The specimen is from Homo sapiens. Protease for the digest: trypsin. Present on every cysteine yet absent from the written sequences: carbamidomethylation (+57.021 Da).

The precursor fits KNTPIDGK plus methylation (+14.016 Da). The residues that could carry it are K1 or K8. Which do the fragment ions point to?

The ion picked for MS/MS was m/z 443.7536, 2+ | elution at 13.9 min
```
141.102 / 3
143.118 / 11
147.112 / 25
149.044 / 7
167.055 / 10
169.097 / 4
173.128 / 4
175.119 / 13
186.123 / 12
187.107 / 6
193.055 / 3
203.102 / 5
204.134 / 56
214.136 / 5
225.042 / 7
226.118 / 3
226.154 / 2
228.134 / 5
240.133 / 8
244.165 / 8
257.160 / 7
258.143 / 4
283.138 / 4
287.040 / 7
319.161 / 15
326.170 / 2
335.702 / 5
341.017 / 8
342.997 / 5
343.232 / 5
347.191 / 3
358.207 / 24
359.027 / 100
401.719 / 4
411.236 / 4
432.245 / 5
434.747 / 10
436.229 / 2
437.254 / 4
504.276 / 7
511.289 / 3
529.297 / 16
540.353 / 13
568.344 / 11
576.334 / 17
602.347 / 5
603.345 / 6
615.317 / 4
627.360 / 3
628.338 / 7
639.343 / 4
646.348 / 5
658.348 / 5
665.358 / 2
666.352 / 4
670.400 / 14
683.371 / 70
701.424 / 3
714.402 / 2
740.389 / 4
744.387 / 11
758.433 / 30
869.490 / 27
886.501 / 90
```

Localized to K1: K[Methyl]NTPIDGK. K1 accounts for y1 at 147.112, y2 at 204.134 and b6 at 683.371, which K8 cannot do.

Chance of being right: 0.90
Labelled peaks: 147.112 [y1] | 186.123 [y2-H2O] | 187.107 [y2-NH3] | 204.134 [y2] | 228.134 [b4(2+)] | 240.133 [b2-NH3] | 257.160 [b2] | 319.161 [y3] | 326.170 [int(PID)] | 358.207 [b3] | 432.245 [y4] | 434.747 [parent-H2O(2+)] | 437.254 [b4-H2O] | 511.289 [y5-H2O] | 529.297 [y5] | 540.353 [a5] | 568.344 [b5] | 665.358 [b6-H2O] | 683.371 [b6] | 740.389 [b7] | 744.387 [y7] | 886.501 [parent]